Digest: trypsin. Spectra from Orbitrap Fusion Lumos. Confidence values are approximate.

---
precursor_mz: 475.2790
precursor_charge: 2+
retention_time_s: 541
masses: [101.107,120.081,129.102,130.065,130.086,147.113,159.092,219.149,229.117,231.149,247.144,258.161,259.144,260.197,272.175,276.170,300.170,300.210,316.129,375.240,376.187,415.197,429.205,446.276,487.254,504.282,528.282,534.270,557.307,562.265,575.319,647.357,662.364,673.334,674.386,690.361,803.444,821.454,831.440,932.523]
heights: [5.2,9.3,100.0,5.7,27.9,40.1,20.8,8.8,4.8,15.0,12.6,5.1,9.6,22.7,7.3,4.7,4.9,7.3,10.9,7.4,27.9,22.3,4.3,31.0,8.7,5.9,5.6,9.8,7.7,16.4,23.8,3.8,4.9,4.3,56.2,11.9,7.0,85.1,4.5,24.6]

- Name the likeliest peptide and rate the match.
  KFVEWLK (confident, 99%)

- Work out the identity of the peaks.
  y_1-H2O (129.102) | y_6 (821.454) | y_5 (674.386) | y_1 (147.113) | y_3 (446.276) | y_1-NH3 (130.086) | internal-FVE (376.187) | y_4 (575.319) | y_2 (260.197) | internal-VEW (415.197) | W immonium (159.092) | internal-FVEW (562.265) | internal-FV (247.144) | b_5 (690.361) | internal-EW (316.129) | b_2-NH3 (259.144) | F immonium (120.081) | internal-FV-CO (219.149) | b_4-NH3 (487.254) | y_4-H2O (557.307) | b_3 (375.240) | internal-WL-CO (272.175) | b_6 (803.444) | b_4 (504.282) | internal-VEWL (528.282) | a_1 (101.107) | b_2-H2O (258.161) | a_5 (662.364) | internal-WL (300.170) | internal-VE (229.117) | b_2 (276.170) | b_5-NH3 (673.334)

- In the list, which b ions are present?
  b2, b3, b4, b5 and b6.